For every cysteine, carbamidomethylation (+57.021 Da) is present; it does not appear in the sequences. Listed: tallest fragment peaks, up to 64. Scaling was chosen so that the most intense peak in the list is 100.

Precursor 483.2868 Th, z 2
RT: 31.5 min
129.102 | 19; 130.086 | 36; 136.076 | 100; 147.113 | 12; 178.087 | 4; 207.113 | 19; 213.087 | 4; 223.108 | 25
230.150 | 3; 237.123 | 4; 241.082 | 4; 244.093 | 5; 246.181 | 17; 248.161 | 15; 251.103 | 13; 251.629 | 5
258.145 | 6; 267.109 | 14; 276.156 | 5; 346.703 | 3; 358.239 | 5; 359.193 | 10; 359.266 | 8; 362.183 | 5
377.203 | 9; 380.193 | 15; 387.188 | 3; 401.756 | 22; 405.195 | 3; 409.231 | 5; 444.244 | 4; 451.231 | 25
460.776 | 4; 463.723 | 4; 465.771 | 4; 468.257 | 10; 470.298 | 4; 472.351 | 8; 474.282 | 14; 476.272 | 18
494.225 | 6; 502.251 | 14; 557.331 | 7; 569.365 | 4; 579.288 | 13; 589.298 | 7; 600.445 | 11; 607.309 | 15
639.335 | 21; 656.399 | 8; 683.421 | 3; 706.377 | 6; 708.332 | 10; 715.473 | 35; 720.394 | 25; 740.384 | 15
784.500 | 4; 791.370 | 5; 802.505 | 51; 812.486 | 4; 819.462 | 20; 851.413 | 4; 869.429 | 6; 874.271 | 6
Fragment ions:
- 129.102: y1-H2O
- 130.086: y1-NH3
- 136.076: immonium Y
- 147.113: y1
- 223.108: a2
- 246.181: y2
- 251.103: b2
- 358.239: y6++
- 359.266: y3
- 401.756: y7++
- 444.244: int. SDKL
- 470.298: int. DKLI
- 472.351: y4
- 474.282: precursor-H2O++
- 494.225: b4
- 589.298: b5-H2O
- 600.445: y5
- 607.309: b5
- 715.473: y6
- 720.394: b6
- 784.500: y7-H2O
- 802.505: y7
- 819.462: b7
Match: YSDKLIVK
Chance of being right: 99%
Modifications: none
Chemical formula: C45H76N10O13
Precursor error: -0.3 ppm
Intensity explained: 58%
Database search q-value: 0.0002
Precursor neutral mass: 964.559 Da
Order not fixed by the main ion series: none
Looks chimeric with: HEIAQETYVETK, charge 3, m/z 483.24; its peaks: y2 248.161, b2 267.109, y3 377.203, b3 380.193, b4 451.231, y4 476.272, b5 579.288, y5 639.335, b6 708.332, y6 740.384, y7 869.429

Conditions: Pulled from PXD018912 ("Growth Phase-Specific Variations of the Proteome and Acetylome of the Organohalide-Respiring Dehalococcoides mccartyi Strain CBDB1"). Source species: Dehalococcoides mccartyi CBDB1. Enzyme used for proteolysis: trypsin.